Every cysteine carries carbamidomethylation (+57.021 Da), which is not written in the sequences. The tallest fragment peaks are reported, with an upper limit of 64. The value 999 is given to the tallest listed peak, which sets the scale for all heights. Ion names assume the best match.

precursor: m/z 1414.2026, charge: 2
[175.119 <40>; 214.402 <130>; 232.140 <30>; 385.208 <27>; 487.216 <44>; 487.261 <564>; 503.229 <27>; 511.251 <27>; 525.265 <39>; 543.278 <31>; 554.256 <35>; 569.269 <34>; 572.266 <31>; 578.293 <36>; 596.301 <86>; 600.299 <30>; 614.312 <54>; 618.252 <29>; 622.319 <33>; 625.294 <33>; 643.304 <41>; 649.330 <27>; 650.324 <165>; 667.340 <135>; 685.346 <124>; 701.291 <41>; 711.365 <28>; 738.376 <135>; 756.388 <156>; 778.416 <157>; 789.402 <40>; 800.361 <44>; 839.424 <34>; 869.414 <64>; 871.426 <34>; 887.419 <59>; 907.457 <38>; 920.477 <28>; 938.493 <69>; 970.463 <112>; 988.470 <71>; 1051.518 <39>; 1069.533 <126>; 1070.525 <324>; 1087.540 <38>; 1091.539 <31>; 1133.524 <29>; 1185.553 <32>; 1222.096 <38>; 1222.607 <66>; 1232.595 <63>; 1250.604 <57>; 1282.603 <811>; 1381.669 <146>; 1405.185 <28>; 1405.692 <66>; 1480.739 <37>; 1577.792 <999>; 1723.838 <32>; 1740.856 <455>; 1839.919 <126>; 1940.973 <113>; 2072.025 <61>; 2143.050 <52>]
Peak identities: 175.119 -> y1, 232.140 -> y2, 385.208 -> b4, 487.261 -> y5, 525.265 -> b6-H2O, 543.278 -> b6, 596.301 -> b7-H2O, 614.312 -> b7, 650.324 -> y6, 667.340 -> b8-H2O, 685.346 -> b8, 738.376 -> b9-H2O, 756.388 -> b9, 778.416 -> y7, 789.402 -> y14 2+, 869.414 -> b10-H2O, 887.419 -> b10, 907.457 -> y8, 920.477 -> y16 2+, 970.463 -> b11-H2O, 988.470 -> b11, 1069.533 -> b12-H2O, 1070.525 -> y9, 1087.540 -> b12, 1185.553 -> y10, 1222.096 -> y23 2+, 1222.607 -> a13, 1232.595 -> b13-H2O, 1250.604 -> b13, 1282.603 -> y11, 1381.669 -> y12, 1405.185 -> parent-H2O 2+, 1405.692 -> parent-NH3 2+, 1480.739 -> y13, 1577.792 -> y14, 1723.838 -> y15-NH3, 1740.856 -> y15, 1839.919 -> y16, 1940.973 -> y17, 2072.025 -> y18, 2143.050 -> y19
Sequence: GVLN(+0.98)GTAAAMTVYPVVPDYEKYPGTGR (0.90)
PTMs: deamidation on N4
Molecular formula: C127H195N31O40S
Precursor error: +0.3 ppm
Cleavages seen: 20 of 26
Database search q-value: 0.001

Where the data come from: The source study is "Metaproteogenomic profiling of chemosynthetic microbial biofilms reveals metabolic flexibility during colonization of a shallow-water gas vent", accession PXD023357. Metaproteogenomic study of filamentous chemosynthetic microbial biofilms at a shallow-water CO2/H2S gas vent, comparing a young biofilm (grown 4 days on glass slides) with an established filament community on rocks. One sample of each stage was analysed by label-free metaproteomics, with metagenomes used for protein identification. The digest was prepared with trypsin.